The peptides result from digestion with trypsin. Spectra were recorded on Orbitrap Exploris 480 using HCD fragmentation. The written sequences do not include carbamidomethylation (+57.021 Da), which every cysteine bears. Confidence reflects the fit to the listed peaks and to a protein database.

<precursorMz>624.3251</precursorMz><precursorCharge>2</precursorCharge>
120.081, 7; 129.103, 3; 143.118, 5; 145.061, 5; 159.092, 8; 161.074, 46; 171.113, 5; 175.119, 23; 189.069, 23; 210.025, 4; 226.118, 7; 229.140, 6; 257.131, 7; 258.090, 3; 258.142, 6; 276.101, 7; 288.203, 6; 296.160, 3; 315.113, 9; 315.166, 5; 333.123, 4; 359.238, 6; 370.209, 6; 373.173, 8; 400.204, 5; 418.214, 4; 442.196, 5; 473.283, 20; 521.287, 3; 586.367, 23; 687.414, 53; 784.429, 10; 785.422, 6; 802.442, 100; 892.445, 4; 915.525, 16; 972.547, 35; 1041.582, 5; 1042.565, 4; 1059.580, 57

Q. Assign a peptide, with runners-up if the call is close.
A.
1. GMSGLDTLNALR (confidence 0.99)

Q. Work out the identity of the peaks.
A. 143.118 = GL-CO internal; 145.061 = SG internal; 161.074 = a2; 171.113 = GL internal; 175.119 = y1; 189.069 = b2; 258.090 = b3-H2O; 258.142 = SGL internal; 276.101 = b3; 288.203 = y2; 315.113 = b4-H2O; 333.123 = b4; 359.238 = y3; 373.173 = SGLD internal; 473.283 = y4; 521.287 = y10-H2O(2+); 586.367 = y5; 687.414 = y6; 784.429 = y7-H2O; 785.422 = y7-NH3; 802.442 = y7; 915.525 = y8; 972.547 = y9; 1059.580 = y10